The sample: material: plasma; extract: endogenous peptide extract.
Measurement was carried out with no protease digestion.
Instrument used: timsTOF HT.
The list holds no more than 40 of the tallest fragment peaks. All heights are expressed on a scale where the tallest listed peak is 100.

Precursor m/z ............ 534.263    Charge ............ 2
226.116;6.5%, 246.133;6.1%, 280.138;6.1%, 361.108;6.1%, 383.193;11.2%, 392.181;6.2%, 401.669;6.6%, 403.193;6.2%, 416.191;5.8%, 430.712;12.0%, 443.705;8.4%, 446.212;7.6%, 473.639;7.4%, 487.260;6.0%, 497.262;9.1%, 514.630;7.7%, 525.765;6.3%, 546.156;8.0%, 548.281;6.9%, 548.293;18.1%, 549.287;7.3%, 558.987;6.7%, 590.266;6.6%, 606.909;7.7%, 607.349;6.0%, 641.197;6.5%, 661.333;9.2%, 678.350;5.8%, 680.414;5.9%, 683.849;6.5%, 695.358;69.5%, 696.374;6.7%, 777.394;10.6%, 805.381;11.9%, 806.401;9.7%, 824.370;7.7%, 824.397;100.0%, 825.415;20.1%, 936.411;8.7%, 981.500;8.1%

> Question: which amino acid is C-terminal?
L/I, that is, leucine or isoleucine.

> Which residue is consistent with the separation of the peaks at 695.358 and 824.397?
The separation is 129.039, consistent with glutamate (E) at residue mass 129.043.

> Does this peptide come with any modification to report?
No reportable modification.

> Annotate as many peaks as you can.
392.181 = y3+ | 548.281 = y4+ | 695.358 = y5+ | 824.397 = y6+ | 805.381 = b7+ | 403.193 = b7++ | 936.411 = b8+ | 806.401 = y6-H2O+ | 226.116 = b3-H2O+

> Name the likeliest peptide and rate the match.
SGVEFREML
Match confidence: secure

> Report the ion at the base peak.
m/z 824.397 is assigned as y6+, that is, the last 6 residues (EFREML), charge 1+.

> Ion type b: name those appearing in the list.
b7 and b8.